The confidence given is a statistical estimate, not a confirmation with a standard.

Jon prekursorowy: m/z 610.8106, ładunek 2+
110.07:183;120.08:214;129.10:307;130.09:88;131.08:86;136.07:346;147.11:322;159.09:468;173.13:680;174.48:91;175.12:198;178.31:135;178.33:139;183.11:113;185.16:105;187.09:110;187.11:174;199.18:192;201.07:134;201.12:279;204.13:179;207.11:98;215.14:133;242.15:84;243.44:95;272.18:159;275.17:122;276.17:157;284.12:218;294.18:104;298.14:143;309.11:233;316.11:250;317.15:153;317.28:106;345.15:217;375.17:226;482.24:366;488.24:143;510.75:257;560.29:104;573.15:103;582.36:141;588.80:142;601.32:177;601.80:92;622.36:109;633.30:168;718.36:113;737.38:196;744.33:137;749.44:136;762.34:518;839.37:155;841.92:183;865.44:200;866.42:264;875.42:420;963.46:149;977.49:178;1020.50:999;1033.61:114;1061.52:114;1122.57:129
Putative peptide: TVGPEDFSLAGK, probability 0.99
Mods: none | Formula: C54H85N13O19 | Calculated monoisotopic mass: 1219.6085 Da | Mass error: -1.5 ppm | Explained intensity: 41% | Cleavages seen: 9 of 11 | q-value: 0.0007 | Observed mass: 1219.607 Da
Ion assignments: 120.08 = immonium F, 129.10 = y1-H2O, 130.09 = y1-NH3, 147.11 = y1, 173.13 = a2, 183.11 = b2-H2O, 187.11 = y2-NH3, 201.12 = b2, 204.13 = y2, 242.15 = int(LAG), 275.17 = y3, 284.12 = int(GPE), 482.24 = y9²⁺, 510.75 = y10²⁺, 560.29 = y11²⁺, 601.80 = p-H2O²⁺, 622.36 = y6, 737.38 = y7, 866.42 = y8, 963.46 = y9, 1020.50 = y10

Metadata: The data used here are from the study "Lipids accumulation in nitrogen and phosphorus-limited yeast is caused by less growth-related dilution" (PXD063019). The study covers Yarrowia lipolytica and Rhodotorula toruloides. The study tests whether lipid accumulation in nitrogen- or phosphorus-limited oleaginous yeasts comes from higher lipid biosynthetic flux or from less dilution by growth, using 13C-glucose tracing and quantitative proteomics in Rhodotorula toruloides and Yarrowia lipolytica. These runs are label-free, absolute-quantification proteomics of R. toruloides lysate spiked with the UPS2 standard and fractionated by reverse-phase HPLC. Recorded for this sample: strain: IFO0880; material: cells; method: label-free data-dependent acquisition, Orbitrap Fusion Lumos. Digestion protease: trypsin. Precursors were fragmented using HCD.